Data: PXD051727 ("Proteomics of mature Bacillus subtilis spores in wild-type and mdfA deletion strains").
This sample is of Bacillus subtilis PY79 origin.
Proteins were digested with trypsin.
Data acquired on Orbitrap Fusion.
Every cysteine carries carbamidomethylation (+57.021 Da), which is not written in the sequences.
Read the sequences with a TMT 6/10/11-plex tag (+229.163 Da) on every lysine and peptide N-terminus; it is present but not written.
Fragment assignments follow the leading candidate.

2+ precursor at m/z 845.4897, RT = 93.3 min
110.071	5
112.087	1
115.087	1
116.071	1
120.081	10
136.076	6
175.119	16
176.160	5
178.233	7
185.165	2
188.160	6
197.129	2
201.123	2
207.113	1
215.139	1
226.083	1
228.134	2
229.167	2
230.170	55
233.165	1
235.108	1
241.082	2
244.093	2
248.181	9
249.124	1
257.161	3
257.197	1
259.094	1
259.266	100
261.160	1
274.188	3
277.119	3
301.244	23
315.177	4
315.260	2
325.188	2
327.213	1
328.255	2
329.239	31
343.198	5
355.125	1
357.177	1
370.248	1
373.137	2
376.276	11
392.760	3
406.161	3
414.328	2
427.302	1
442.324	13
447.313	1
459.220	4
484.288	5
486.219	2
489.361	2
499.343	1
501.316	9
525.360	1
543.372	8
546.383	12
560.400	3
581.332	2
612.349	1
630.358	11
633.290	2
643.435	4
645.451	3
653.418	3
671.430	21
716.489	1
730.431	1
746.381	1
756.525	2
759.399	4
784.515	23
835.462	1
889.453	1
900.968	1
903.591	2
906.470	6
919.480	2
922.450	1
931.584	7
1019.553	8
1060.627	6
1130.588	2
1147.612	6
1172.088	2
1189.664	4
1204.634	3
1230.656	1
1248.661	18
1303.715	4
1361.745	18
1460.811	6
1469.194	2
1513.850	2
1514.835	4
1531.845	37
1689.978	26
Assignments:
175.12 y_1
274.19 y_2
501.32 y_4
630.36 y_5
759.40 y_6
906.47 y_7
1019.55 y_8
1147.61 y_9
1248.66 y_10
1361.75 y_11
329.24 b_1
442.32 b_2
543.37 b_3
671.43 b_4
784.52 b_5
931.58 b_6
1060.63 b_7
1189.66 b_8
1303.72 b_9
257.16 y_2-17
370.25 y_3-17
484.29 y_4-17
612.35 y_5-18
1130.59 y_9-17
1230.66 y_10-18
525.36 b_3-18
653.42 b_4-18
301.24 a_1
414.33 a_2
643.44 a_4
756.53 a_5
903.59 a_6
1689.98 precursor
197.13 internal IT-18
215.14 internal IT
226.08 internal EN-18
228.13 internal NL
233.17 internal LF-28
241.08 internal EE-18
244.09 internal EN
249.12 internal FE-28
259.09 internal EE
261.16 internal LF
277.12 internal FE
325.19 internal ITQ-18
343.20 internal ITQ
355.13 internal EEN-18
357.18 internal ENL
373.14 internal EEN
406.16 internal FEE
486.22 internal EENL
112.09 immonium R-17
120.08 immonium F
230.17 cleaved tag
Hits: {"VITQLFEENLVR": 0.99}
Molecular formula: C74[13C]4H129N18[15N]O22
Monoisotopic mass: 1688.9664 Da
Precursor error: -0.9 ppm
Explained intensity: 59%
Cleavages seen: 11 of 11
Observed mass: 1688.965 Da